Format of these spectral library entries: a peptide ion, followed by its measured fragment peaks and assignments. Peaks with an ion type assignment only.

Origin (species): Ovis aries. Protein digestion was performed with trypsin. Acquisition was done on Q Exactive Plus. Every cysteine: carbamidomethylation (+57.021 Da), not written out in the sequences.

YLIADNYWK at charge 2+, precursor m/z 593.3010
<pre>
* 84.081 = 15 imm K-NH3
* 86.097 = 100 imm L/I
* 129.102 = 13 y1-H2O+
* 130.086 = 6 y1-NH3+
* 136.076 = 63 imm Y
* 147.113 = 9 y1+
* 159.092 = 7 imm W
* 249.160 = 37 a2+
* 277.154 = 10 b2+
* 301.115 = 4 ADN internal
* 333.192 = 11 y2+
* 464.180 = 5 ADNY internal
* 796.365 = 8 y6+
* 909.444 = 10 y7+
</pre>
Confidence: very strong

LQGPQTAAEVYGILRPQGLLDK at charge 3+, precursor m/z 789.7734
<pre>
* 225.123 = 31 b2-NH3+
* 242.149 = 53 b2+
* 262.139 = 35 y2+
* 283.140 = 40 QGP internal
* 375.223 = 21 y3+
* 770.443 = 44 y7+
* 836.475 = 37 y15++
* 836.978 = 42 y15++ M+1
* 871.993 = 33 y16++
* 872.498 = 43 y16++ M+1
* 922.516 = 26 y17++
* 923.015 = 41 y17++ M+1
* 1039.626 = 33 y9+
* 1209.734 = 88 y11+
* 1372.794 = 100 y12+
* 1471.866 = 45 y13+
* 1600.904 = 41 y14+
* 1671.946 = 49 y15+
* 1844.035 = 24 y17+
</pre>
Confidence: very strong

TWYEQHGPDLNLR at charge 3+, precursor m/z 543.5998
<pre>
* 136.076 = 24 imm Y
* 159.091 = 21 imm W
* 175.119 = 14 y1+
* 195.088 = 7 HG internal
* 260.139 = 65 a2+
* 265.118 = 12 YE-CO internal
* 288.134 = 20 b2+
* 293.112 = 9 YE internal
* 395.166 = 4 EQH internal
* 402.246 = 6 y3+
* 421.172 = 5 YEQ internal
* 461.248 = 24 y8++
* 515.329 = 38 y4+
* 516.270 = 7 y9-H2O++
* 516.767 = 14 y9-NH3++
* 558.229 = 5 YEQH internal
* 580.793 = 6 y10-H2O++
* 581.294 = 6 y10-H2O++ M+1
* 630.356 = 7 y5+
* 671.330 = 14 y11++
* 727.408 = 39 y6+
* 767.404 = 6 y7-NH3+
* 784.430 = 100 y7+
* 921.489 = 29 y8+
</pre>
Confidence: very strong